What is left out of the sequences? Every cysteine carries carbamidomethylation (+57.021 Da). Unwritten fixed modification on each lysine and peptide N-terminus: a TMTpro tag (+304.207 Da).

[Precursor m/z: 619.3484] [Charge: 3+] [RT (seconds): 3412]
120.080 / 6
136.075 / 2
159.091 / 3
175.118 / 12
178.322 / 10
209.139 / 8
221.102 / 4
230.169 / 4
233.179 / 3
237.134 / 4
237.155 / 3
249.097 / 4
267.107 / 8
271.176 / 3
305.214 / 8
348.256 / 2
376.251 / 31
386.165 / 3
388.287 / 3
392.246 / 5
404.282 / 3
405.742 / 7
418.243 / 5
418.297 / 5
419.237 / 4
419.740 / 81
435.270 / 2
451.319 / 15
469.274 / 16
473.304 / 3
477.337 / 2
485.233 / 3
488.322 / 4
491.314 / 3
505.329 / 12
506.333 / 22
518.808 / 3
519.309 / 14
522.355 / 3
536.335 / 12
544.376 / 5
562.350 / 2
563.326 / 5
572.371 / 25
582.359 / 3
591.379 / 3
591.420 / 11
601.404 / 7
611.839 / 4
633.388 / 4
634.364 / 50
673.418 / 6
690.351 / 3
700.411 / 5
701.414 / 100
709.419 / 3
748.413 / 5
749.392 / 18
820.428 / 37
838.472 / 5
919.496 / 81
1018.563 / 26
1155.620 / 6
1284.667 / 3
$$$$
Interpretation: APVEHVVADAGAFLR
ID confidence: confident, 99%
Mods: only the fixed ones | Molecular formula: C78[13C]7H135N21[15N]2O23 | Calculated mass: 1855.0277 Da | Precursor error: -2.3 ppm | Matched intensity: 74% | From protein: RNA-binding protein NOB1 (NOB1, Q9ULX3) | Position in protein: 2-16 | Taxon: Homo sapiens | Observed mass: 1855.023 Da
Peak assignments: 120.080 -> imm. F, 175.118 -> y1+, 209.139 -> int. HV-CO, 237.134 -> int. HV, 249.097 -> int. EH-H2O, 267.107 -> int. EH, 271.176 -> y2-NH3+, 305.214 -> tag ion, 348.256 -> a1+, 376.251 -> b1+, 418.243 -> y3-NH3+, 419.740 -> b5++, 435.270 -> y3+, 469.274 -> b6++, 473.304 -> b2+, 518.808 -> b7++, 544.376 -> a3+, 563.326 -> y5+, 572.371 -> b3+, 611.839 -> b9++, 634.364 -> y6+, 673.418 -> a4+, 701.414 -> b4+, 749.392 -> y7+, 820.428 -> y8+, 838.472 -> b5+, 919.496 -> y9+, 1018.563 -> y10+, 1155.620 -> y11+, 1284.667 -> y12+

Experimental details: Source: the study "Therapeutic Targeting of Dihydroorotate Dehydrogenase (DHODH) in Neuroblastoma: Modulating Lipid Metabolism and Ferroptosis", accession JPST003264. The sample is from Homo sapiens. Experimental condition: strain: SK-N-BE(2)C; material: cells; medium: DMEM with 10% fetal bovine serum; mixed conditions: Regorafenib vs DMSO vehicle, DHODH shRNA knockdown vs LacZ control; fraction: fraction 7. Digestion protease: trypsin. MS2 spectra: HCD, acquired on Orbitrap Fusion Lumos.